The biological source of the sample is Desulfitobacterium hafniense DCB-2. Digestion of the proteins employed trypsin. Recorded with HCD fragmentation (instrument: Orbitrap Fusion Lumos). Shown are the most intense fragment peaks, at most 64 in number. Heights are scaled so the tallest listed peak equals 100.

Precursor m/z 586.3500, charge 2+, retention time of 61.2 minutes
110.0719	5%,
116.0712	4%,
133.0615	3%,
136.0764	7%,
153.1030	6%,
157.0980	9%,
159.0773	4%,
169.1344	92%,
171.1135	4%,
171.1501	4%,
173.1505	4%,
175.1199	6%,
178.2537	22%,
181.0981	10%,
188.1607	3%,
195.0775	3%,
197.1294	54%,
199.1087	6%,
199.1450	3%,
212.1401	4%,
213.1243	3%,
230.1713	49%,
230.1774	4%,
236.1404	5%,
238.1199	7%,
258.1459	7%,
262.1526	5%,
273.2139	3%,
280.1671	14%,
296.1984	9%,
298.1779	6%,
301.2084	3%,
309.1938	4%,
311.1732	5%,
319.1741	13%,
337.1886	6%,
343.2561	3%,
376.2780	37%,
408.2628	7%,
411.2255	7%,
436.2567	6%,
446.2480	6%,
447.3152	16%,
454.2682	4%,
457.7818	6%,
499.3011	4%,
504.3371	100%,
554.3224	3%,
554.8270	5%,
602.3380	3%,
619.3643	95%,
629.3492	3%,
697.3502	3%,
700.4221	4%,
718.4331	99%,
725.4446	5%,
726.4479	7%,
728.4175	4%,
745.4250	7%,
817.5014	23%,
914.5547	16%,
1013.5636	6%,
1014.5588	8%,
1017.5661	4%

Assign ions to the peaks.
157.0980: b_2 | 159.0773: internal GT | 169.1344: internal PV-CO | 171.1135: internal TP-CO | 171.1501: internal VV-CO | 181.0981: internal TP-H2O | 197.1294: internal PV | 199.1087: internal TP | 199.1450: internal VV | 230.1713: intact tag | 258.1459: b_3 | 280.1671: internal TPV-H2O | 296.1984: internal PVV | 298.1779: internal TPV | 337.1886: b_4-H2O | 376.2780: y_1 | 411.2255: internal PVVD | 436.2567: b_5-H2O | 447.3152: y_2 | 454.2682: b_5 | 457.7818: y_7^2+ | 499.3011: y_8-H2O^2+ | 504.3371: y_3 | 602.3380: y_4-NH3 | 619.3643: y_4 | 700.4221: y_5-H2O | 718.4331: y_5 | 817.5014: y_6 | 914.5547: y_7

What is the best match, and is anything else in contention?
VGTPVVDGAK(+229.16)
Reliability: 99%

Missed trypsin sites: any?
The peptide contains none.

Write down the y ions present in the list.
y1, y2, y3, y4, y5, y6 and y7.

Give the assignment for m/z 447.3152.
The m/z 447.3152 peak is y_2, meaning the last 2 residues (AK), charge 1+.